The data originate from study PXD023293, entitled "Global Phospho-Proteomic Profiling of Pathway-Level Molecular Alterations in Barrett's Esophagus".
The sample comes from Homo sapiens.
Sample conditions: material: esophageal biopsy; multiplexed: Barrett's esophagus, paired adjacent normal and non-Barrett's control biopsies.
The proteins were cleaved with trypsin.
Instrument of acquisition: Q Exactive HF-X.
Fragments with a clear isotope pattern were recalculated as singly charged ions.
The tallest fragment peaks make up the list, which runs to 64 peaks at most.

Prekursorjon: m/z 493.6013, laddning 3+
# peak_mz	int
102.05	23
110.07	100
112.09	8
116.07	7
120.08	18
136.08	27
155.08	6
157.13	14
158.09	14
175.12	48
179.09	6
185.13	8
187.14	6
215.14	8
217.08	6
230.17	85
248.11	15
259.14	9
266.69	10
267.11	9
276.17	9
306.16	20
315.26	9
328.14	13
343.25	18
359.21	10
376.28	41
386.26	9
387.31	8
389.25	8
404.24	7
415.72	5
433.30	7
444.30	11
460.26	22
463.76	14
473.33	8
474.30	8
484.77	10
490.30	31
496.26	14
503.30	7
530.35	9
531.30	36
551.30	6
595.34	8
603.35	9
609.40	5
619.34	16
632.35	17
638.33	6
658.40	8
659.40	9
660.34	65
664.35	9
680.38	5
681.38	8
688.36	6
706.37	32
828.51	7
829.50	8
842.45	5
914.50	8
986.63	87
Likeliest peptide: [+229.1629]-ETAELSETLTR
Assignment confidence: almost certain
Modifications: a TMT 6/10/11-plex tag on the N-terminus
Precursor mass error: -0.4 ppm
Intensity explained: 42%
Cleavages seen: 10 of 10
Protein match: Phostensin (PPP1R18, Q6NYC8)
Location: 291-301
Taxon: Homo sapiens
Assignments: whole tag = 230.17, b4 = 660.34, y1 = 175.12, b3 = 531.30, y6 = 706.37, y4 = 490.30, imm(E) = 102.05, b2 = 460.26, a4 = 632.35, y5 = 619.34, y1-NH3 = 158.09, b1 = 359.21, y2 = 276.17, y2-NH3 = 259.14, y3 = 389.25, imm(R-NH3) = 112.09, a3 = 503.30, y6-H2O = 688.36, b6-H2O = 842.45